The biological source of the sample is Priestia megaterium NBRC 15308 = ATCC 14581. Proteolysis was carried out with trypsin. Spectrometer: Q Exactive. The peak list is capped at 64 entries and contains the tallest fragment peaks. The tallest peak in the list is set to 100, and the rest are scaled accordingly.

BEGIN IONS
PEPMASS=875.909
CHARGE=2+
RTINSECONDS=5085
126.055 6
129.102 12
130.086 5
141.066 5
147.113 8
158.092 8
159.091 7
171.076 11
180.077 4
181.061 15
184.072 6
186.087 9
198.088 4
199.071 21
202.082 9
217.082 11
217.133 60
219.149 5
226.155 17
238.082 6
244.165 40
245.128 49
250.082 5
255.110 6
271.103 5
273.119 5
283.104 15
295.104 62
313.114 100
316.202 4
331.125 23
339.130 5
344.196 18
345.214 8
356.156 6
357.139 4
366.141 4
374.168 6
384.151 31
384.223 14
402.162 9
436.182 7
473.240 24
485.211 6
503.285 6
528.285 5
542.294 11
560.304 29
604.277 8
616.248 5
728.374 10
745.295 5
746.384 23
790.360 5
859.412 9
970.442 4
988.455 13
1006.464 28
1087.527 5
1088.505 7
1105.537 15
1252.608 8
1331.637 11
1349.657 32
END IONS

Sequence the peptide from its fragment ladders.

Precursor m/z 875.909, charge 2+, neutral mass 1749.803 Da.

y series from the C-terminal end, starting value H2O + H+ (19.018):
y1 147.113: +128.095 = K
y2 244.165: +97.052 = P
y3 345.214: +101.049 = T
y5 503.285: +158.071 = a gap that fits A + S, or G + T (order open)
y6 560.304: +57.019 = G
y7 746.384: +186.080 = W
y9 1006.464: +260.080 = a gap that fits E + M (order open)
y10 1105.537: +99.073 = V
y11 1252.608: +147.071 = F
y12 1349.657: +97.049 = P
Subtract the last y ion from the whole peptide (MH+): 401.15 = a gap that this step does not resolve

b ladder as read from the N-terminus, with a proton (1.007) as the base:
b2 217.082: +216.075 = a gap that fits C + L/I, or D + T, or E + S (order open)
b3 331.125: +114.043 = N
b4 402.162: +71.037 = A

Partial sequence: (216.075 Da)NAPFV(260.080 Da)WG(158.071 Da)TPK.

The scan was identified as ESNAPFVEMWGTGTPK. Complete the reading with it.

ES accounts for the 216.075 gap (calc. 216.075).
EM accounts for the 260.080 gap (calc. 260.083).
TG accounts for the 158.071 gap (calc. 158.069).
Total: 1749.803 Da calculated, 1749.803 Da from the precursor.

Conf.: 99%
Fragment assignments:
147.113	y1 +K
244.165	y2 +P
345.214	y3 +T
503.285	y5 +TG
560.304	y6 +G
746.384	y7 +W
1006.464	y9 +EM
1105.537	y10 +V
1252.608	y11 +F
1349.657	y12 +P
217.082	b2 +ES
331.125	b3 +N
402.162	b4 +A
129.102	y1-H2O
130.086	y1-NH3
226.155	y2-H2O
384.223	y4-H2O
542.294	y6-H2O
728.374	y7-H2O
859.412	y8-H2O
988.455	y9-H2O
1087.527	y10-H2O
1088.505	y10-NH3
1331.637	y12-H2O
199.071	b2-H2O
313.114	b3-H2O
384.151	b4-H2O
374.168	a4
158.092	int(NA-CO)
184.072	int(SN-H2O)
186.087	int(NA)
202.082	int(SN)
217.133	int(PF-CO)
245.128	int(PF)
255.110	int(SNA-H2O)
273.119	int(SNA)
344.196	int(PFV)
473.240	int(PFVE)
604.277	int(PFVEM)
790.360	int(PFVEMW)
159.091	imm(W)